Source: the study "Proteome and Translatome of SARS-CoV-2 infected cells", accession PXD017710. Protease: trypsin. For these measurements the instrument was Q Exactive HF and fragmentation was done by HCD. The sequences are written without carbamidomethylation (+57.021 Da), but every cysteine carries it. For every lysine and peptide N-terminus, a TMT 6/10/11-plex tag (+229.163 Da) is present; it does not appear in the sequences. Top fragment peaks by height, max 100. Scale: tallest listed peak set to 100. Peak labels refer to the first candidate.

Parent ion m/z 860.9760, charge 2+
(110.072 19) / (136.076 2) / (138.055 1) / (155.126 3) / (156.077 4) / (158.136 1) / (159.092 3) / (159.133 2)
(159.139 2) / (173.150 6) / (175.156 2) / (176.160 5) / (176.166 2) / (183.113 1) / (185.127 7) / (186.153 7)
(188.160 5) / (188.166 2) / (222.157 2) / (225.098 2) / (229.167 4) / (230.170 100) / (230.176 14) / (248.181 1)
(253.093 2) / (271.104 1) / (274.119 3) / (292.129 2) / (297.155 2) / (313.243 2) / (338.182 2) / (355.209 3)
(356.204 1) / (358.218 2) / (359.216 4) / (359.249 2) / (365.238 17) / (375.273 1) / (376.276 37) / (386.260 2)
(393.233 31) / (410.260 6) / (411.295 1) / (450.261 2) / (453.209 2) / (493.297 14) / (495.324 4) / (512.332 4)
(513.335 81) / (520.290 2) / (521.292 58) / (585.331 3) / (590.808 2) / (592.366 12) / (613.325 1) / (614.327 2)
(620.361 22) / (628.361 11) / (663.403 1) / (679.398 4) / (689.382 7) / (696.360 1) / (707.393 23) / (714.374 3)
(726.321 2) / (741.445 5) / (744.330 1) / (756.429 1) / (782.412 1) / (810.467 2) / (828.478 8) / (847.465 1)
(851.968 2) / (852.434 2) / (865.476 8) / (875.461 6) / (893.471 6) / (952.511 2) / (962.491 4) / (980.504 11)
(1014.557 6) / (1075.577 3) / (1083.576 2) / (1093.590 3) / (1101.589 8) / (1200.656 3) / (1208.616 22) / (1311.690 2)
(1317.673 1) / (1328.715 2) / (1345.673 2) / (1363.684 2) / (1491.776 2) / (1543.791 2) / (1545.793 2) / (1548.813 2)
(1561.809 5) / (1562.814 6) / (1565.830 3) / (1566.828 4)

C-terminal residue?
Lysine (K).

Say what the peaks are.
y1 +K	376.276
y2 +H	513.335
y3 +D	628.361
y4 +L	741.445
y5 +S	828.478
y6 +W	1014.557
y7 +S	1101.589
y8 +V	1200.656
y9 +Q	1328.715
b1 +Y	393.233
b2 +Q	521.292
b3 +V	620.361
b4 +S	707.393
b5 +W	893.471
b6 +S	980.504
b7 +L	1093.590
b8 +D	1208.616
b9 +H	1345.673
y1-NH3	359.249
y2-H2O	495.324
y5-H2O	810.467
y7-H2O	1083.576
y9-NH3	1311.690
b4-H2O	689.382
b5-H2O	875.461
b6-H2O	962.491
b7-H2O	1075.577
a1	365.238
a2	493.297
a3	592.366
a4	679.398
a5	865.476
a6	952.511
a9	1317.673
precursor-H2O²⁺	851.968
internal-DH-CO	225.098
internal-DH	253.093
internal-SW	274.119
internal-SLDH	453.209
Imm-H	110.072
Imm-Y	136.076
Imm-W	159.092
cleaved tag	230.170

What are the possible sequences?
YQVSWSLDHK 0.99

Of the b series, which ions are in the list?
b1, b2, b3, b4, b5, b6, b7, b8 and b9.